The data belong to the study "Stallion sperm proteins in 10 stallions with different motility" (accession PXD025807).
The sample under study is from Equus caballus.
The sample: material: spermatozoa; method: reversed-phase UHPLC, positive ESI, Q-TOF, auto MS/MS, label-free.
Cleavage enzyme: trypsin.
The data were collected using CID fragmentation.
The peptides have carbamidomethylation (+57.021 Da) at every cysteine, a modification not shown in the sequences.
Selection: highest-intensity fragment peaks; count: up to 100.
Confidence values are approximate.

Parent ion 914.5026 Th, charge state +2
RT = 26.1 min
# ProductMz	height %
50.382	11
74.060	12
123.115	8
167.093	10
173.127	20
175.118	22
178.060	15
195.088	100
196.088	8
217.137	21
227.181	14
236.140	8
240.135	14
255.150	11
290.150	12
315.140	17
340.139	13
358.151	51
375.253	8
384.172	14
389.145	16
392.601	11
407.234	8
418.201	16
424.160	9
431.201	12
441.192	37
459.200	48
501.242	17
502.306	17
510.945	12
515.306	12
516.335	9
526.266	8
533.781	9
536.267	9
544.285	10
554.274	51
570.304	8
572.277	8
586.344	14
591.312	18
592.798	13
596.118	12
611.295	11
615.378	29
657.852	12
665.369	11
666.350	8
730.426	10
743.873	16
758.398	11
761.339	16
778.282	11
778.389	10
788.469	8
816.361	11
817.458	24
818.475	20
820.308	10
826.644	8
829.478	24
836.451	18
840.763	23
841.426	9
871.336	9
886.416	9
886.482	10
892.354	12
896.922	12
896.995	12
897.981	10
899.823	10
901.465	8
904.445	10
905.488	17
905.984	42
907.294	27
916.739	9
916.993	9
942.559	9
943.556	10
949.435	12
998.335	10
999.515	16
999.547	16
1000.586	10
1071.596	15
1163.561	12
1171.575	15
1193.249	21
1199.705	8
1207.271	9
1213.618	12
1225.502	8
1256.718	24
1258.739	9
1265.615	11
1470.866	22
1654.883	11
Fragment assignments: y1 = 175.118; y2 = 290.150; y4 = 502.306; y5 = 615.378; y7 = 829.478; y8 = 942.559; y9 = 1071.596; y10 = 1199.705; y11 = 1256.718; y13 = 1470.866; y14++ = 817.458; b2 = 195.088; b3 = 358.151; b4 = 459.200; b5 = 572.277; b9 = 999.515; b11 = 1213.618; b3-H2O = 340.139; b4-H2O = 441.192; b5-H2O = 554.274; b6-H2O = 611.295; a2 = 167.093; a4 = 431.201; a5 = 544.285; p-H2O++ = 905.488; p-NH3++ = 905.984; immonium T = 74.060; y8 iso1 = 943.556
Shortlist: {"GHYTIGKEIVDLVLDR": "firm, 99%"}
Error: +0.9 ppm | Matched intensity: 43% | Protein: Tubulin alpha chain (LOC100072403, A0A3Q2HH45) | Position in protein: 191-206 | Organism: Equus caballus | Measured neutral mass: 1826.991 Da